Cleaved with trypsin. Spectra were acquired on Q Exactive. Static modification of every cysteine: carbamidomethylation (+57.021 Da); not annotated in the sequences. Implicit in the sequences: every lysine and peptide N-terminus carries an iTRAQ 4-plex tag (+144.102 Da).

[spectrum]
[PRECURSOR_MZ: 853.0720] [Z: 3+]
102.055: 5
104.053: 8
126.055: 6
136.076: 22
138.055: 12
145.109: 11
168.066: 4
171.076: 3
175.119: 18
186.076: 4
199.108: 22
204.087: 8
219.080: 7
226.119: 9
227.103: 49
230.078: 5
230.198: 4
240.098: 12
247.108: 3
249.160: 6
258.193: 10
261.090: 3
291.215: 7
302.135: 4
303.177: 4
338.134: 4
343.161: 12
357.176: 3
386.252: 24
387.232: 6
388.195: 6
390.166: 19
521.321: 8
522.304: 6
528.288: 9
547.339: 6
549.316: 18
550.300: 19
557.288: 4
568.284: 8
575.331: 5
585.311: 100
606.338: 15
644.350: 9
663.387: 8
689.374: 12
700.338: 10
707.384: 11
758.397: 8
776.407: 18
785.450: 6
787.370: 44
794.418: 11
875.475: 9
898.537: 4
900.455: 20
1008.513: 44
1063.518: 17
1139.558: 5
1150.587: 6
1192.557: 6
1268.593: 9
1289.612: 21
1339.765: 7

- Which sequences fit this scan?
  LQYGTSVDMEPEYISDGPQQR, 0.99

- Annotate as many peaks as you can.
  imm. E = 102.055, imm. M = 104.053, imm. Y = 136.076, cleaved tag = 145.109, y1 = 175.119, EP-CO internal = 199.108, PQ internal = 226.119, EP internal = 227.103, a1 = 230.198, b1 = 258.193, ME internal = 261.090, SVD internal = 302.135, y2 = 303.177, b2 = 386.252, PEY internal = 390.166, a3 = 521.321, y4 = 528.288, b3 = 549.316, y5-NH3 = 568.284, y5 = 585.311, b4 = 606.338, b5-H2O = 689.374, y6 = 700.338, b5 = 707.384, b6-H2O = 776.407, y7 = 787.370, b6 = 794.418, b7-H2O = 875.475, y8 = 900.455, b8 = 1008.513, y9 = 1063.518, b9 = 1139.558, y10 = 1192.557, b10 = 1268.593, y11 = 1289.612

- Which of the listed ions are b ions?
  b1, b2, b3, b4, b5, b6, b8, b9 and b10.

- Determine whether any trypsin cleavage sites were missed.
  No missed sites.

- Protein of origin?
  Cytosolic 5'-nucleotidase 1B (Nt5c1b, Q91YE9), residues 209 to 229.